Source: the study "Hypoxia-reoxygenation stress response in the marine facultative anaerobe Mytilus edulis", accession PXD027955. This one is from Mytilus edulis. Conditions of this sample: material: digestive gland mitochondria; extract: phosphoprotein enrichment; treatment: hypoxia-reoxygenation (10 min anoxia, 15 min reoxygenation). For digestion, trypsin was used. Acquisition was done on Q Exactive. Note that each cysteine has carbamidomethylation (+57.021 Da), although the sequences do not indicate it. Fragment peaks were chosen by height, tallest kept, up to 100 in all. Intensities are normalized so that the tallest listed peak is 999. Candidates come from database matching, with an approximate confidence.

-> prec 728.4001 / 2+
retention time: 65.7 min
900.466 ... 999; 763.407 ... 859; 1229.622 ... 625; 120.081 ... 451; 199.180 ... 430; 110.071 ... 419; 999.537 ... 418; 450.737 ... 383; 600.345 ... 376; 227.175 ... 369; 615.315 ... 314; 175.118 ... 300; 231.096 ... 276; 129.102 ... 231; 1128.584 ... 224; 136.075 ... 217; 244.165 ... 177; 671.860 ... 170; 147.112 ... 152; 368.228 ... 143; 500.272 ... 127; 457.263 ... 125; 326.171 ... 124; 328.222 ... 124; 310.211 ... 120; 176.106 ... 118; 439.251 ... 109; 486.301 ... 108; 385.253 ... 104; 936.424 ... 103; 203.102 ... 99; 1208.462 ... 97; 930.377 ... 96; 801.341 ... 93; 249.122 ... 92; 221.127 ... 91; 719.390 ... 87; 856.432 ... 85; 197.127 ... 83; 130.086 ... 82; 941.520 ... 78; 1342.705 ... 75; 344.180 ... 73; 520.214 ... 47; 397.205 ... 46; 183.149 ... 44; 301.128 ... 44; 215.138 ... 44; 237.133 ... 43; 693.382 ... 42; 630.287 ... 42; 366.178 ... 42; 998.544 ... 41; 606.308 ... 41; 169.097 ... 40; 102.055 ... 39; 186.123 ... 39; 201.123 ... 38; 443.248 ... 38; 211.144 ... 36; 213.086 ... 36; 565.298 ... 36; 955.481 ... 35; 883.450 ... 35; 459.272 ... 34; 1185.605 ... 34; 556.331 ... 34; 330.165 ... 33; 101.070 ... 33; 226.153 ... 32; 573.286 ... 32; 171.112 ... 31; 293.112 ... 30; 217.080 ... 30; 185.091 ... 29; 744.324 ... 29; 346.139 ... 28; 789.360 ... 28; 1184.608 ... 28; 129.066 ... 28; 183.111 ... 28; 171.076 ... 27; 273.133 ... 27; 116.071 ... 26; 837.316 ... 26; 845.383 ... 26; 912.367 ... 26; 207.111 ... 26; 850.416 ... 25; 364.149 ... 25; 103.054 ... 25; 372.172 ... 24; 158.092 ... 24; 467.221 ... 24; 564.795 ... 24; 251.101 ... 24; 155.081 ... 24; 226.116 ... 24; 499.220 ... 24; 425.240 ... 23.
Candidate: ILTEVHYNTPLR [high]
Modified residues: none
Chemical formula: C66H106N18O19
Mass error: -1.7 ppm
Matched intensity: 73%
Bond coverage: 10 of 11
Stretches of unproven order: P10-L11
Fragment annotation: y1 at 175.118; y3 at 385.253; y4 at 486.301; y5 at 600.345; y6 at 763.407; y7 at 900.466; y7^2+ at 450.737; y8 at 999.537; y8^2+ at 500.272; y9 at 1128.584; y9^2+ at 564.795; y10 at 1229.622; y10^2+ at 615.315; y11 at 1342.705; y11^2+ at 671.860; b2 at 227.175; b3 at 328.222; b4 at 457.263; b5 at 556.331; b6 at 693.382; y1-17 at 158.092; y3-17 at 368.228; y10-18^2+ at 606.308; b3-18 at 310.211; b4-18 at 439.251; a2 at 199.180; prec-18^2+ at 719.390; PL-28 internal at 183.149; LT-18 internal at 197.127; TE-28 internal at 203.102; PL internal at 211.144; TE-18 internal at 213.086; LT internal at 215.138; TE internal at 231.096; VH internal at 237.133; HY-28 internal at 273.133; HY internal at 301.128; LTE-18 internal at 326.171; TEV internal at 330.165; LTE internal at 344.180; EVH internal at 366.178; LTEV internal at 443.248; TEVH internal at 467.221; imm. E at 102.055; imm. H at 110.071; imm. Y at 136.075